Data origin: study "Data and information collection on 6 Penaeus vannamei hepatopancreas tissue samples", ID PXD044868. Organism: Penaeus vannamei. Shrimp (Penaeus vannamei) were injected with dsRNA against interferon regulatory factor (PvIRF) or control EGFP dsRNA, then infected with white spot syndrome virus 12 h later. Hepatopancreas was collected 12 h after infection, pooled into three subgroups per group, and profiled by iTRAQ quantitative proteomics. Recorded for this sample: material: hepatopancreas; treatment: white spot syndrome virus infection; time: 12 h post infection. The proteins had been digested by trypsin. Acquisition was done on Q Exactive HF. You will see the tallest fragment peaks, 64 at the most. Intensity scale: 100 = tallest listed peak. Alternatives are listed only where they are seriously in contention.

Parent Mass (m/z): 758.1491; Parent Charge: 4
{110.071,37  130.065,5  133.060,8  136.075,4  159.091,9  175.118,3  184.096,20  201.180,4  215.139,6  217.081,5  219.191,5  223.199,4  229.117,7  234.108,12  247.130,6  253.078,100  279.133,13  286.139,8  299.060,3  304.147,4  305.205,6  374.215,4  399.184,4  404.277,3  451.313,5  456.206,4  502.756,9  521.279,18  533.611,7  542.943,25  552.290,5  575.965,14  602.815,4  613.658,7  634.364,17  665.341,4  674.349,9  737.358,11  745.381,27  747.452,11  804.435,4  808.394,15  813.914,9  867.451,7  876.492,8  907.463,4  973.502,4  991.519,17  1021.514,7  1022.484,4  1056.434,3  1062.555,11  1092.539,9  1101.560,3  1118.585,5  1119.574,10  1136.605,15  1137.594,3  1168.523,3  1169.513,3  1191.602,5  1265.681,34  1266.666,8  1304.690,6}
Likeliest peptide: (itraq8)-FAAGTDHVTVADHVLVANVASFEAAGR (0.99)
Molecular formula: C127[13C]7H209N38[15N]O41; Calculated mass: 3028.5673 Da; Error: -0.0 ppm; Cleavages seen: 15 of 26; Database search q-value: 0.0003; Observed mass: 3028.567 Da
Interpreted peaks: 110.071: imm. H; 175.118: y_1; 286.139: internal VAD; 374.215: y_4; 502.756: b_7^2; 542.943: b_13^3; 552.290: b_8^2; 575.965: b_14^3; 602.815: b_9^2; 613.658: b_15^3; 737.358: y_7; 745.381: b_12^2; 808.394: y_8; 813.914: b_13^2; 867.451: b_6; 907.463: y_9; 1021.514: y_10; 1092.539: y_11; 1191.602: y_12; 1304.690: y_13